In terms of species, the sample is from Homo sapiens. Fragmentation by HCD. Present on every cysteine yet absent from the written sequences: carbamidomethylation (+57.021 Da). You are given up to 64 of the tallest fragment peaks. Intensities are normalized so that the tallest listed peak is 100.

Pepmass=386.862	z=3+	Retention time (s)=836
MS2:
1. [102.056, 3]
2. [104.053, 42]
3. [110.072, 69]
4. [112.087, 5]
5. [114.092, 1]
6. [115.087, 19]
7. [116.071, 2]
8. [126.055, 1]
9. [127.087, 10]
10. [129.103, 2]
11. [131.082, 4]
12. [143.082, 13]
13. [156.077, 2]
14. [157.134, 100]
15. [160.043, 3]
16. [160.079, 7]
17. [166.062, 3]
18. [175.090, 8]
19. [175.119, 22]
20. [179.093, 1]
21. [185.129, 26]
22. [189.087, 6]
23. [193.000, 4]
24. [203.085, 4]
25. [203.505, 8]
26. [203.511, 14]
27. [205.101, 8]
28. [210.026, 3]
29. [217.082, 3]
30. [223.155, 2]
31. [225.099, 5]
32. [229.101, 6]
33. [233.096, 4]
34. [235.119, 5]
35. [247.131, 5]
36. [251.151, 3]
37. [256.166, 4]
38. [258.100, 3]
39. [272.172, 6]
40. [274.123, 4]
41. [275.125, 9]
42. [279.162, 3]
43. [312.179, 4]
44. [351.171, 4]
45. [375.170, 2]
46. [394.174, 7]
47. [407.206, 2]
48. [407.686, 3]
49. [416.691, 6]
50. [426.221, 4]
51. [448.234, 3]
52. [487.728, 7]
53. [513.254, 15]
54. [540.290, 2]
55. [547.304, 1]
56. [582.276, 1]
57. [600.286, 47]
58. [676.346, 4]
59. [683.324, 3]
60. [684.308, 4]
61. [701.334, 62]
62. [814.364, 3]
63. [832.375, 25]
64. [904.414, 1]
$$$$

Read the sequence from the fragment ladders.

For the precursor at m/z 386.862 in charge state 3+, the neutral mass is 1157.564 Da.

y series, C-terminal residue first, counted from water plus a proton (19.018):
y1 175.119: +156.101 = R
y2 312.179: +137.060 = H
y3 426.221: +114.042 = N
y4 513.254: +87.033 = S
y5 600.286: +87.032 = S
y6 701.334: +101.048 = T
y7 832.375: +131.041 = M
Step from the final y ion to the whole peptide (MH+): 326.20 = an open gap

b-ion series, N-terminus onward, starting at 1.007 (a proton):
b2 185.129: +184.122 = a gap that may be A + L/I (this step gives no order)
b3 256.166: +71.037 = A

Given the precursor mass, the b ion at 256.166 and the y ion at 832.375 break bonds that are 71.04 apart: A

From these steps alone: <gap 184.122>AAMTSSNHR.

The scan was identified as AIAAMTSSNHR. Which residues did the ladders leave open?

184.122: AI, 184.121 by calculation
Calculated mass 1157.561 Da; observed 1157.564 Da.

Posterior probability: 99%
Fragment annotation: 157.13 [a2], 110.07 [imm(H)], 701.33 [y6], 600.29 [y5], 104.05 [imm(M)], 185.13 [b2], 832.38 [y7], 175.12 [y1], 115.09 [AA-CO internal], 513.25 [y4], 143.08 [AA internal], 175.09 [AM-CO internal], 205.10 [y3-NH3++], 487.73 [y9++], 416.69 [y7++], 189.09 [TS internal], 112.09 [imm(R-NH3)], 684.31 [y6-NH3], 351.17 [y6++], 426.22 [y3], 256.17 [b3], 203.09 [AM internal], 233.10 [MT internal], 274.12 [AAM internal], 312.18 [y2], 814.36 [y7-H2O], 683.32 [y6-H2O], 407.69 [y7-H2O++], 375.17 [AAMT internal], 582.28 [y5-H2O]